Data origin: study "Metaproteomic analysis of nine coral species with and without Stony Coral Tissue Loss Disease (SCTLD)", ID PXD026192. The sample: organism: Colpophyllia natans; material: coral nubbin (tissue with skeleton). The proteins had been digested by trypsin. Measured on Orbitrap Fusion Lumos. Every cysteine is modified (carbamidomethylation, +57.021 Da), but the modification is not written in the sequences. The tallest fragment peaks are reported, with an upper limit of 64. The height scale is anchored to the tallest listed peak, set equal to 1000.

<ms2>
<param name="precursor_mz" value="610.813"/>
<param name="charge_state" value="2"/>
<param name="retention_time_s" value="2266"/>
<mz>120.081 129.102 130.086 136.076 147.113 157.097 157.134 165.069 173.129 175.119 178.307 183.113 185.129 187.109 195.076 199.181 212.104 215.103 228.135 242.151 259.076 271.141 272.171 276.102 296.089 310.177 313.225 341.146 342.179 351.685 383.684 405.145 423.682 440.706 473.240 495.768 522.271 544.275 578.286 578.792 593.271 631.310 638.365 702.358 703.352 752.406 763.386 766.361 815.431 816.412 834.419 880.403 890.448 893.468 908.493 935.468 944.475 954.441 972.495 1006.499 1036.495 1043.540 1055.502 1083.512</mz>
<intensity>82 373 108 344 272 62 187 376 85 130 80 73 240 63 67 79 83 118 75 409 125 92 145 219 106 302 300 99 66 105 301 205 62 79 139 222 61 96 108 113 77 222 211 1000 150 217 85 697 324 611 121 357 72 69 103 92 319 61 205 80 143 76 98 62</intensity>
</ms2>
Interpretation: LAGVNPM(+15.99)SLM(+15.99)R - confident, 99%
Mods: oxidation on M7 and oxidation on M10; Explained intensity: 35%; Order not fixed by the main ion series: L1-A2, P6-M7, S8-M10
Peak assignments: a2 at 157.134; y1 at 175.119; b2 at 185.129; internal AGV at 228.135; b3 at 242.151; internal GVN at 271.141; internal AGVN at 342.179; y6-CH4SO++ at 351.685; y6++ at 383.684; y7++ at 440.706; y4 at 522.271; y6-CH4SO at 702.358; y6 at 766.361; y7 at 880.403; y9-CH4SO at 972.495; y9 at 1036.495
Further peaks fit a co-eluting peptide: M(+15.99)QELASAYYK [z=2] - y1 at 147.113; b2 at 276.102; y2 at 310.177; b3 at 405.145; y3 at 473.240; y4 at 544.275; y5 at 631.310; y7 at 815.431; y8 at 944.475